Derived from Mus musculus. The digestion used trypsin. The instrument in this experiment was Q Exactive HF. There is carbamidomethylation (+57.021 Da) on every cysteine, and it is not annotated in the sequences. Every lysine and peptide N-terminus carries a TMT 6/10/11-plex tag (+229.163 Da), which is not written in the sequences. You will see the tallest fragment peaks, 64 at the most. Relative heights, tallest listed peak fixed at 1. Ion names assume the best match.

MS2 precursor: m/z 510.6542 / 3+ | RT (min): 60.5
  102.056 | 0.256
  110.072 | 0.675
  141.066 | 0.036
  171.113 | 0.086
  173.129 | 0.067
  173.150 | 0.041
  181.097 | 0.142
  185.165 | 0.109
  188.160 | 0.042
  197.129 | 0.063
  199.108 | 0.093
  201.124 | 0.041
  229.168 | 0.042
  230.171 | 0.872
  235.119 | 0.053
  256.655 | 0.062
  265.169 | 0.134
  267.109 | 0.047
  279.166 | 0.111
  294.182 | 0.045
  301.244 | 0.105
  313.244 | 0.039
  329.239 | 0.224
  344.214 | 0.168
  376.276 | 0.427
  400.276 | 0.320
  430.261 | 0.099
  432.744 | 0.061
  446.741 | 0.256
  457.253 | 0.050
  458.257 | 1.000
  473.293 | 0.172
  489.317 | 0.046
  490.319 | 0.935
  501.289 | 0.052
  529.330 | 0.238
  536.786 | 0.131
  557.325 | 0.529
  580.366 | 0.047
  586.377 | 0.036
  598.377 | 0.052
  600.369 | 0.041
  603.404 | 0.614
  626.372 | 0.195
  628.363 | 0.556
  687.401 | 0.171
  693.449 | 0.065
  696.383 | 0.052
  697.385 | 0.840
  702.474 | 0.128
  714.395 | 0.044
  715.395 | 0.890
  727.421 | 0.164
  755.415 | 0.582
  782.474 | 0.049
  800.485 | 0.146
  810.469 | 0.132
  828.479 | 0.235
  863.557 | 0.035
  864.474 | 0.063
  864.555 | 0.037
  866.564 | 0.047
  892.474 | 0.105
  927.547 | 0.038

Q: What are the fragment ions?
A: y1 +K = 376.276; y2 +N = 490.319; y3 +I = 603.404; y4 +V = 702.474; b1 +N = 344.214; b2 +N = 458.257; b3 +V = 557.325; b4 +A = 628.363; b5 +S = 715.395; b6 +L = 828.479; b7 +V = 927.547; y2-NH3 = 473.293; y3-NH3 = 586.377; b5-H2O = 697.385; b6-H2O = 810.469; a2 = 430.261; a3 = 529.330; a4 = 600.369; a5 = 687.401; a6 = 800.485; internal-VA = 171.113; internal-SL-CO = 173.129; internal-SL = 201.124; intact tag = 230.171

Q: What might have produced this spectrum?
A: NNVASLVINK, confident

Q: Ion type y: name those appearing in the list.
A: y1, y2, y3 and y4.

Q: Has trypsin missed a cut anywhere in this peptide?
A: None present.

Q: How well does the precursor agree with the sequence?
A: The mass error is +4.2 ppm, as the calculated m/z is 510.6520.

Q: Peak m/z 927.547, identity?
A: The peak at m/z 927.547 belongs to b7, i.e. the first 7 residues (NNVASLV), charge 1+.